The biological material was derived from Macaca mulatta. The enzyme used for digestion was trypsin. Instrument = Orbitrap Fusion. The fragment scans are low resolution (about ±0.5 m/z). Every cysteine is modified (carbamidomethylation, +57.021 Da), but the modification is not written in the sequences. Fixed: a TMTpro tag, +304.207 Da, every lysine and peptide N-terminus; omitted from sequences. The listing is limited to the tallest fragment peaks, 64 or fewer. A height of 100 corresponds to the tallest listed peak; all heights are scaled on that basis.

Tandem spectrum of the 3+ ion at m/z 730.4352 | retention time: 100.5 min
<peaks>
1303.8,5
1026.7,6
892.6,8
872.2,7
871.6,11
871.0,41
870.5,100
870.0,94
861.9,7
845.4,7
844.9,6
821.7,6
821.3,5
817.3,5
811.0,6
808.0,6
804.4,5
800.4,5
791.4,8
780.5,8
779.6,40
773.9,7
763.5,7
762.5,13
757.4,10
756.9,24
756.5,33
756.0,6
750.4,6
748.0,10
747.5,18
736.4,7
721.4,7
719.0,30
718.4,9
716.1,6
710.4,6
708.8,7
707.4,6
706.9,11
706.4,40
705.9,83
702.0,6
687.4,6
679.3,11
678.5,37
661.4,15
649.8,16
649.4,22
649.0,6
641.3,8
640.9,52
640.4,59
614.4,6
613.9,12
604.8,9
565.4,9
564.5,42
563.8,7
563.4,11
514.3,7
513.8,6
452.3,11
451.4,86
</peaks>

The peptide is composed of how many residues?
It has 14 residues.

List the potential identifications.
YLGPQYVTAITNLK - 99%

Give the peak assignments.
y(1) = 451.4, y(2) = 564.5, y(3) = 678.5, y(4) = 779.6, y(5) = 892.6, b(6) = 1026.7, b(8)++ = 613.9, b(9)++ = 649.4, b(10)++ = 705.9, b(11)++ = 756.5, b(13)++ = 870.0, y(3)-NH3 = 661.4, y(4)-NH3 = 762.5, b(8)-H2O++ = 604.8, b(9)-H2O++ = 640.4, b(11)-H2O++ = 747.5, b(7)++ or b(2)-H2O = 563.4, y(1) iso1 = 452.3, y(2) iso1 = 565.4, y(3) iso1 = 679.3, y(4)-NH3 iso1 = 763.5, y(4) iso1 = 780.5

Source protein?
Lactotransferrin (LTF, F7BYZ5), residues 718 to 731 (shared; other genes: 1).

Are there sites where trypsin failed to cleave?
Count: 0.

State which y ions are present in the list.
y1, y2, y3, y4 and y5.